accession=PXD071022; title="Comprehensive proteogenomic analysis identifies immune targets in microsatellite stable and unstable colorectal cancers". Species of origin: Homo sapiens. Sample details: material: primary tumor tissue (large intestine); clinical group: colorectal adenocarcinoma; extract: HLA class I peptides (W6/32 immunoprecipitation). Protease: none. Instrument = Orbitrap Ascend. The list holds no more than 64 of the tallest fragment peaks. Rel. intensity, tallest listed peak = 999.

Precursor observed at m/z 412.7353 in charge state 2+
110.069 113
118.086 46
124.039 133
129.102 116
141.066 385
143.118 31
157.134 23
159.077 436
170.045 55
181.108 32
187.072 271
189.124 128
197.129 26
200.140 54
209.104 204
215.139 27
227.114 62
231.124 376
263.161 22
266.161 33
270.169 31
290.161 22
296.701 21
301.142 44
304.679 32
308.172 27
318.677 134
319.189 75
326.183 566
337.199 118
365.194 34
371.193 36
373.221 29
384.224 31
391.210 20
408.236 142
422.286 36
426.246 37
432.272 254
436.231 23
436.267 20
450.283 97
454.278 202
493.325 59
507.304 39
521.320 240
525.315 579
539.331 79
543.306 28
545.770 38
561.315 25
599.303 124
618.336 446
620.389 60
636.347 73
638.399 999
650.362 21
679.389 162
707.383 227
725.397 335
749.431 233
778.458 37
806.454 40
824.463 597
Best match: GELAKHAV
Match confidence: confident
Alternative assignments: none
Modified residues: none
Calculated monoisotopic mass: 823.4552 Da
Explained intensity: 67%
Precursor neutral mass: 823.456 Da
Order not shown by the fragments: none
Peak annotations: 638.399 y6 | 824.463 precursor | 525.315 y5 | 326.183 y3 | 618.336 b6-H2O | 159.077 a2 | 187.072 b2 | 749.431 y7-H2O | 707.383 b7 | 209.104 int HA | 454.278 y4 | 679.389 a7 | 408.236 int AKHA | 318.677 b6²⁺ | 189.124 y2 | 337.199 int AKH | 110.069 immonium H | 450.283 int LAKH | 636.347 b6 | 200.140 int AK | 118.086 y1 | 371.193 b4 | 266.161 int KH | 181.108 int HA-CO | 384.224 y7²⁺ | 308.172 y3-H2O | 263.161 y5²⁺ | 436.267 y4-H2O